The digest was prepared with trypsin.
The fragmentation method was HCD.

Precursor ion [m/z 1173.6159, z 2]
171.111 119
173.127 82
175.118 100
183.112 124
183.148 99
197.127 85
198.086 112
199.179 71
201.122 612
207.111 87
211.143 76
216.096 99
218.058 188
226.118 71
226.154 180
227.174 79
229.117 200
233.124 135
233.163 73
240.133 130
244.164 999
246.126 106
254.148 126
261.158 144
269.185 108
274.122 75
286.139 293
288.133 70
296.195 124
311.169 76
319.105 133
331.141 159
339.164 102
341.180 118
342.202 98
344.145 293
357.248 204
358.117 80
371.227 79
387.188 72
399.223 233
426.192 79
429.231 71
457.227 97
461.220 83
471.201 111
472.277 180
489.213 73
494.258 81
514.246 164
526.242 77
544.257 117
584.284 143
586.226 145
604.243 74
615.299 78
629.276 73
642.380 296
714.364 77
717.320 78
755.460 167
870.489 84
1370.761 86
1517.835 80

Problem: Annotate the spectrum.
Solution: 244.164 y(2) +PK, 357.248 y(3) +L, 472.277 y(4) +D, 642.380 y(6) +GI, 755.460 y(7) +I, 870.489 y(8) +D, 229.117 b(2) +DI, 286.139 b(3) +G, 387.188 b(4) +T, 604.243 b(6) +GC(cam), 717.320 b(7) +L, 226.154 y(2)-H2O, 426.192 b(5)-H2O, 586.226 b(6)-H2O, 201.122 a(2), 198.086 internal-GTG-H2O, 216.096 internal-GTG, 319.105 internal-TGC(cam), 331.141 internal-GC(cam)L, 342.202 internal-LLD, 344.145 internal-LDD, 399.223 internal-DIGI, 429.231 internal-SLLD, 457.227 internal-LLDD

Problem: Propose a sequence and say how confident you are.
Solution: DIGTGC(cam)LLFASLLDDIGIDLPK
Confidence: confident

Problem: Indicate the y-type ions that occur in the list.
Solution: y2, y3, y4, y6, y7 and y8.

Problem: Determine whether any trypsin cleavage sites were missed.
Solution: Count: 0.

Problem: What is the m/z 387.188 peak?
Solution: It is b(4) at m/z 387.188: the first 4 residues (DIGT), charge 1+.

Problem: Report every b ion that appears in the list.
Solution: b2, b3, b4, b6 and b7.